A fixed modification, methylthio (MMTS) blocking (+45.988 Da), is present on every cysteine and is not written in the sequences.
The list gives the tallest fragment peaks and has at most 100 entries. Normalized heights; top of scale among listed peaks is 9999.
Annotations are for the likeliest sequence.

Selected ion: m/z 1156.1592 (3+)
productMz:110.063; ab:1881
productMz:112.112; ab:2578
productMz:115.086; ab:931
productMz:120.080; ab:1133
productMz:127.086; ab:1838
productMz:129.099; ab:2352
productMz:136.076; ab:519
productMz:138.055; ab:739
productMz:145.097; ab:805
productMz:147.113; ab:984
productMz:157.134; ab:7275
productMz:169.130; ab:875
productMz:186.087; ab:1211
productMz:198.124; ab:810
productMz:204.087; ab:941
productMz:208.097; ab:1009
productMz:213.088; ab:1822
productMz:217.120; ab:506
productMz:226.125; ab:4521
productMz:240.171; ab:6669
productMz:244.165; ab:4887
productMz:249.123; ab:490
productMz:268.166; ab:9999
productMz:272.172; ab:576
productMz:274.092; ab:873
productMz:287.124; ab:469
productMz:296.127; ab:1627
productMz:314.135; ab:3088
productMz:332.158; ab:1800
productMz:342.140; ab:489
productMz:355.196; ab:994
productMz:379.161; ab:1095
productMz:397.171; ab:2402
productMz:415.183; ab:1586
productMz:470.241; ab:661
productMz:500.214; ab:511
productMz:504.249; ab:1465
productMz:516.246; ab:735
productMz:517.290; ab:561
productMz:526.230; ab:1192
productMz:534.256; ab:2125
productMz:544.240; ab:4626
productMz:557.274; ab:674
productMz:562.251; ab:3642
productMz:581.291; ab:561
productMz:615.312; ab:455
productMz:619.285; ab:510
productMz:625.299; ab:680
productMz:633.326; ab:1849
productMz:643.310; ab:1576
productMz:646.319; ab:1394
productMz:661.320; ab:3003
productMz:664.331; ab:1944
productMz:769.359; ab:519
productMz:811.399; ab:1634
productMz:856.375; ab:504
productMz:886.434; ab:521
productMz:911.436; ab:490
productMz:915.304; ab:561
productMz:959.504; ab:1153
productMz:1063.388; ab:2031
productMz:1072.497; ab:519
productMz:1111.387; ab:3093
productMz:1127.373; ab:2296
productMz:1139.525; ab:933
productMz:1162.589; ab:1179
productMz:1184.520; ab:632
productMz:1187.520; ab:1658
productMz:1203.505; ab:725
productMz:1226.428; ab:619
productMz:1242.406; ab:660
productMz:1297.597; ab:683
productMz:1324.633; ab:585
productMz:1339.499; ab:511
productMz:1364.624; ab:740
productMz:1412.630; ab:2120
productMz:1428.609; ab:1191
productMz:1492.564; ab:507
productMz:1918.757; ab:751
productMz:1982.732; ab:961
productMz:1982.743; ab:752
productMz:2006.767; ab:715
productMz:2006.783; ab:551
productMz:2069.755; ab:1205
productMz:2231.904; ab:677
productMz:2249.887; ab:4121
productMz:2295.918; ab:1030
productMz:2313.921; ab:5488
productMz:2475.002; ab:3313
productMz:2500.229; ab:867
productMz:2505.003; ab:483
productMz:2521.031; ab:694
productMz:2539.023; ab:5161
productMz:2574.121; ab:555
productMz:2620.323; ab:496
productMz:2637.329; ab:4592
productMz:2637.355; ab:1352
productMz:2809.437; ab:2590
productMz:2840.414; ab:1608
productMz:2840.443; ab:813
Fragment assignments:
m/z 147.113: y1
m/z 244.165: y2
m/z 504.249: y4
m/z 619.285: y5
m/z 915.304: y7
m/z 1127.373: y9
m/z 1242.406: y10
m/z 1492.564: y12
m/z 1982.743: y16
m/z 2069.755: y17
m/z 2313.921: y19
m/z 2539.023: y21
m/z 268.166: b2
m/z 581.291: b5
m/z 355.196: y3-H2O
m/z 1063.388: y9-CH4SO
m/z 1918.757: y16-CH4SO
m/z 2249.887: y19-CH4SO
m/z 2295.918: y19-H2O
m/z 2475.002: y21-CH4SO
m/z 2521.031: y21-H2O
m/z 664.331: b6-H2O
m/z 811.399: b7-H2O
m/z 911.436: b8-NH3
m/z 112.112: a1
m/z 240.171: a2
m/z 296.127: PDT-H2O internal
m/z 314.135: PDT internal
m/z 332.158: PFS internal
m/z 415.183: PDTT internal
m/z 470.241: PQPF internal
m/z 544.240: PFSPD internal
m/z 557.274: PQPFS internal
m/z 562.251: PDTTF internal
m/z 661.320: PDTTFV internal
m/z 120.080: immonium F
Putative peptide: (+26)-IQPDTTFVPQPFSPDMFHLDPDM(ox)CDMEPK
Chance of being right: 30%
Alternative assignments: (+26)-IQPDTTFVPQPFSPDM(ox)FHLDPDMCDMEPK [5%]
Positional isomers that this scan does not fully resolve.
Measured neutral mass: 3465.456 Da

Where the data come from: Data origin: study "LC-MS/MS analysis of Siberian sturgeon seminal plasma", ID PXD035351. organism=Acipenser baerii. The sample: material: seminal plasma; treatment: LH-RH injection. Digestion was done with trypsin. The spectra were recorded on Orbitrap Exploris 480.